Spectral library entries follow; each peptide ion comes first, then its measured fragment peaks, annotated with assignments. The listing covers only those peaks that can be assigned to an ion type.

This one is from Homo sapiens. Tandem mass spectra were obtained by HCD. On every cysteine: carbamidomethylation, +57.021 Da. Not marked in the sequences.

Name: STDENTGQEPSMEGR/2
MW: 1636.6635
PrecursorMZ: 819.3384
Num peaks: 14
171.077 4 b2-H2O
175.119 2 y1
216.097 4 int(NT)
232.139 16 y2
245.077 6 int(DE)
286.103 4 b3-H2O
361.182 5 y3
631.224 4 b6-NH3
676.307 100 y6
805.353 22 y7
933.408 6 y8
990.433 34 y9
1091.479 16 y10
1205.516 6 y11
Estimated probability: 0.99